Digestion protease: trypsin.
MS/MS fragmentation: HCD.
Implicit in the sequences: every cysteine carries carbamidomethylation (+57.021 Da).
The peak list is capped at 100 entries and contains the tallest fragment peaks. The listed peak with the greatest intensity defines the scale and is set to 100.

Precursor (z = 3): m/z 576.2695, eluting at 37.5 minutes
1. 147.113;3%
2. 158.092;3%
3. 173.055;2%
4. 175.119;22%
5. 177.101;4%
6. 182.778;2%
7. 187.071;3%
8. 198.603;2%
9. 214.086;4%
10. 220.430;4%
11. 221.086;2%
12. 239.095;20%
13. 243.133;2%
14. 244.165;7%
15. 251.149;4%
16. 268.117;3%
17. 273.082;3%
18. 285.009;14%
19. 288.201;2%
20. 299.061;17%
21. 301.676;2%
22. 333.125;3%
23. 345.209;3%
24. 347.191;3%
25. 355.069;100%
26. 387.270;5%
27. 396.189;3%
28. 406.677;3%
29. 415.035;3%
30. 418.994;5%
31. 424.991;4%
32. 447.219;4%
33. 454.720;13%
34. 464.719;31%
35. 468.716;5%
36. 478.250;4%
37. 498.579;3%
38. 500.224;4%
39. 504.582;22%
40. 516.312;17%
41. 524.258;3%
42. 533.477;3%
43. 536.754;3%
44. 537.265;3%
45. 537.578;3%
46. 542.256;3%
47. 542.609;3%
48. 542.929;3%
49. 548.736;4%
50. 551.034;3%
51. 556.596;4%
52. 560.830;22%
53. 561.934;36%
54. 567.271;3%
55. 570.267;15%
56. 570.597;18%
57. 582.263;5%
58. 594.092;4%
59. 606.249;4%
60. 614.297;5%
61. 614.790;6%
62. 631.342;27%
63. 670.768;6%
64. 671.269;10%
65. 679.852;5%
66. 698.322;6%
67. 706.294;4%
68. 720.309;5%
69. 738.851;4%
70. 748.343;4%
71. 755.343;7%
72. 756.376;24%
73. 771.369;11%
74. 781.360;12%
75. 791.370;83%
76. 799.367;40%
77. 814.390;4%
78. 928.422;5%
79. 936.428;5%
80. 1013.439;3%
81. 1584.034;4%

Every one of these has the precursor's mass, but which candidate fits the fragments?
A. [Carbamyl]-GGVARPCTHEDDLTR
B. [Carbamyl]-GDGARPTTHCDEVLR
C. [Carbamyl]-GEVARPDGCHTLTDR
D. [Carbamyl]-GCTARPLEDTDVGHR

[Carbamyl]-GDGARPTTHCDEVLR, listed as B. Counting the matched b and y ions gives 2 for A, 21 for B, 1 for C and 4 for D.

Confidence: 99%
Explained peaks: 158.092: y(1)-NH3, 173.055: int. DG, 175.119: y(1), 273.082: b(3), 288.201: y(2), 387.270: y(3), 396.189: y(6)++, 464.719: y(7)++, 468.716: b(9)++, 500.224: b(5), 504.582: y(13)+++, 516.312: y(4), 542.929: y(14)+++, 548.736: b(10)++, 570.267: precursor-H2O+++, 570.597: precursor-NH3+++, 606.249: b(11)++, 614.297: y(10)++, 631.342: y(5), 670.768: b(12)++, 698.322: b(7), 720.309: b(13)++, 756.376: y(13)++, 771.369: a(8), 781.360: b(8)-H2O, 791.370: y(6), 799.367: b(8), 928.422: y(7), 936.428: b(9)